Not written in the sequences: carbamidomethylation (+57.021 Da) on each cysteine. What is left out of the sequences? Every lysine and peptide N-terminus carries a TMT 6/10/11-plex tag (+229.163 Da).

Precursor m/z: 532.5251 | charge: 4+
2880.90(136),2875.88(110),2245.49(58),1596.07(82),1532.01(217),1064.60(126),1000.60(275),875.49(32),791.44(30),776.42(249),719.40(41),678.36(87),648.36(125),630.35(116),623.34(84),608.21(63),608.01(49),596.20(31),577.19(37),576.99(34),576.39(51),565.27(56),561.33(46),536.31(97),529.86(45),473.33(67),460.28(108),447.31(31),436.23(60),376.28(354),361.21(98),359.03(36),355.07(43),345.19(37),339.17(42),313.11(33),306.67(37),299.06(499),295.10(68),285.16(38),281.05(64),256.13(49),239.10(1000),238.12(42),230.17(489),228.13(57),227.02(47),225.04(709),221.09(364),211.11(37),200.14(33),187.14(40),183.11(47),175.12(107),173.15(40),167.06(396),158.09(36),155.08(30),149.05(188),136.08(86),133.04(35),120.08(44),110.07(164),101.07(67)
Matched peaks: y1+ (376.28) | y2+ (536.31) | y3+ (623.34) | b1+ (361.21) | b2+ (460.28) | b3+ (561.33) | b4+ (648.36) | b5+ (719.40) | b6+ (776.42) | b7+ (875.49) | b4-H2O+ (630.35) | immonium Q (101.07) | immonium C(cam) (133.04) | tag ion (230.17)
Top candidate: MVTSAGVQVQCNSCK
Confidence: 99%
Lower-ranked matches: none in contention
Chemical formula: C81[13C]8H153N23[15N]2O28S3
Calculated monoisotopic mass: 2126.0688 Da
Bond coverage: 10 of 14
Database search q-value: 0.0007
Precursor neutral mass: 2126.071 Da
Stretches of unproven order: Q8-N12

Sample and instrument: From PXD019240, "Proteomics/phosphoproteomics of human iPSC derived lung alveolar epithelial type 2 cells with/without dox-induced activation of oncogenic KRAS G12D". Species sampled: Homo sapiens. Sample conditions: strain: iPSC line with NKX2-1 GFP and SFTPC tdTomato reporters; material: iPSC-derived alveolar epithelial type 2 cells; genotype: doxycycline-inducible KRAS G12D in AAVS1; extract: whole proteome; tmt mix: doxycycline vs vehicle. Enzyme: trypsin. Analysis was carried out on Q Exactive HF-X. Fragment peaks have been charge-reduced to 1+ wherever their charge could be determined.